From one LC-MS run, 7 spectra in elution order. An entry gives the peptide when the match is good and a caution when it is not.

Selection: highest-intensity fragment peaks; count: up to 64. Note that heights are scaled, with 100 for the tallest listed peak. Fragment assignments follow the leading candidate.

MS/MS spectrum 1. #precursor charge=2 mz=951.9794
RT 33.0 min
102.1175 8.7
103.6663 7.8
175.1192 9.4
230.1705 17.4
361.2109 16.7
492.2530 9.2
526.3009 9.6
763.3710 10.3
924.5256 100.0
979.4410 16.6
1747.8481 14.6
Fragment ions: 175.1192: y1; 924.5256: y10; 361.2109: b1; 492.2530: b2; 763.3710: b5; 979.4410: b7; 526.3009: y5-17; 230.1705: intact tag
Suggested sequence: [+229.1629]-MMVGDTDPAAAAPGTIR
Confidence in the match: 90%
Mods: a TMT 6/10/11-plex tag on the N-terminus
Error: -5.2 ppm
Intensity explained: 86%
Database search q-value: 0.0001
Stretches of unproven order: V3-D5, T6-D7, P8-I16

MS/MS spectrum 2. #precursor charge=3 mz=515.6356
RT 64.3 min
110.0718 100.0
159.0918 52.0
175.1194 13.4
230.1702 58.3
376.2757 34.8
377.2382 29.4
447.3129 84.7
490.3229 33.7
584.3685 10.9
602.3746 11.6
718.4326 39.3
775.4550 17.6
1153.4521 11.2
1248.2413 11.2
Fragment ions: 376.2757: y1; 447.3129: y2; 584.3685: y3; 377.2382: b1; 490.3229: b2; 718.4326: b4; 775.4550: b5; 110.0718: imm. H; 159.0918: imm. W; 230.1702: intact tag
Suggested sequence: [+229.1629]-FIIDGWHAK[+229.1629]
Confidence in the match: 99%
Mods: a TMT 6/10/11-plex tag on the N-terminus and a TMT 6/10/11-plex tag on K9
Error: -4.3 ppm
Intensity explained: 91%
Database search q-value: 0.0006
Stretches of unproven order: I3-D4

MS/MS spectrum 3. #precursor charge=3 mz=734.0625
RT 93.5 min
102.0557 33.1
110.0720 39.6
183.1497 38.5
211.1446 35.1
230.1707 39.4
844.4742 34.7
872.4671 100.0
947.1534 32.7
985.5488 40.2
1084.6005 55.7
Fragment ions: 1084.6005: y10; 872.4671: b7; 985.5488: b8; 844.4742: a7; 183.1497: internal PL-28; 211.1446: internal PL; 102.0557: imm. E; 230.1707: intact tag
Suggested sequence: [+229.1629]-TAGINGELMPLVLTEAEGR
Confidence in the match: 60%
Close rivals: something else 40%

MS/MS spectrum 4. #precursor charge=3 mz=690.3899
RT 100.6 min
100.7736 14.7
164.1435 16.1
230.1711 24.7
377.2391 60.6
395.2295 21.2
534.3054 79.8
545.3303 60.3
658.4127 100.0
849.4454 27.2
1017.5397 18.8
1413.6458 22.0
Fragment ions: 534.3054: y4; 849.4454: y7; 1017.5397: y9; 377.2391: b1; 545.3303: b3; 658.4127: b4; 395.2295: internal PPLS; 230.1711: intact tag
Suggested sequence: [+229.1629]-FPALPPLSPALSDVPYR
Confidence in the match: 90%
Mods: a TMT 6/10/11-plex tag on the N-terminus
Error: -3.9 ppm
Intensity explained: 88%
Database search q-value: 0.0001
Stretches of unproven order: P2-A3, P5-S8, P9-A10, L11-D13, V14-R17

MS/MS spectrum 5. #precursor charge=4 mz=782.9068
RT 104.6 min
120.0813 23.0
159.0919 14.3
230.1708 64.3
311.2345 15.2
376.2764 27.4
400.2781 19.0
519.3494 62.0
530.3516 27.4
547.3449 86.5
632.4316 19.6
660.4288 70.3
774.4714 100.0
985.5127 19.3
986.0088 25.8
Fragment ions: 376.2764: y1; 530.3516: y3; 985.5127: y14(2+); 400.2781: b2; 547.3449: b3; 660.4288: b4; 774.4714: b5; 519.3494: a3; 632.4316: a4; 120.0813: imm. F; 159.0919: imm. W; 230.1708: intact tag; 986.0088: y14(2+) M+1
Suggested sequence: [+229.1629]-LGFLNEQQFEEWVRPHDMLGPK[+229.1629]
Confidence in the match: 90%
Mods: a TMT 6/10/11-plex tag on the N-terminus and a TMT 6/10/11-plex tag on K22
Error: -10.8 ppm
Intensity explained: 97%
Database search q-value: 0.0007
Stretches of unproven order: L1-G2, E6-Q8, F9-L19, G20-P21

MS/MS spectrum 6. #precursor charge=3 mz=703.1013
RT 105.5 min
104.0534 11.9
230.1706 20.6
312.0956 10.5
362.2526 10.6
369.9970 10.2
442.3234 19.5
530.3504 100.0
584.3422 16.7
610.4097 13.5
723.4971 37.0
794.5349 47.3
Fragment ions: 530.3504: y3; 442.3234: b2; 610.4097: b4; 723.4971: b5; 794.5349: b6; 104.0534: imm. M; 230.1706: intact tag
Suggested sequence: [+229.1629]-VLPALAMGNAVIVVPGK[+229.1629]
Confidence in the match: 90%
Mods: a TMT 6/10/11-plex tag on the N-terminus and a TMT 6/10/11-plex tag on K17
Error: -8.7 ppm
Intensity explained: 84%
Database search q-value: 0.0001
Stretches of unproven order: V1-L2, P3-A4, M7-V14, P15-K17

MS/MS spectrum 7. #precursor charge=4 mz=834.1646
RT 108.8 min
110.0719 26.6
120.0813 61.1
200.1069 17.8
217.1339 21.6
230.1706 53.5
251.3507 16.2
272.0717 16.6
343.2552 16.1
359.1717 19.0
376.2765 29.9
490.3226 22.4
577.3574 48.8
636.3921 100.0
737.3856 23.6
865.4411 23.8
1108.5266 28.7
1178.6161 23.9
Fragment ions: 376.2765: y1; 636.3921: y3; 1178.6161: y8; 343.2552: b1; 490.3226: b2; 577.3574: b3; 737.3856: b4; 865.4411: b5; 1108.5266: b7; 359.1717: internal PFN; 110.0719: imm. H; 120.0813: imm. F; 230.1706: intact tag
Suggested sequence: [+229.1629]-LFSC[+57.0215]QQDFSPFNVVAWHGNYAPYK[+229.1629]
Confidence in the match: 90%
Mods: a TMT 6/10/11-plex tag on the N-terminus, carbamidomethylation on C4 and a TMT 6/10/11-plex tag on K24
Error: -5.7 ppm
Intensity explained: 87%
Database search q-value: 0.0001
Stretches of unproven order: Q6-D7, F8-W16, H17-A21, P22-Y23

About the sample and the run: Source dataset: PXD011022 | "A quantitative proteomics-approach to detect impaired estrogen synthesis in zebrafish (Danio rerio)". Taxon: Danio rerio. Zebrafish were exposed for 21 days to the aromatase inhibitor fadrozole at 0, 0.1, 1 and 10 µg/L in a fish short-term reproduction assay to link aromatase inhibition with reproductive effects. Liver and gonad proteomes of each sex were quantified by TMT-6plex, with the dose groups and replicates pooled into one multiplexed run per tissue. Protease: trypsin. The instrument used was Q Exactive.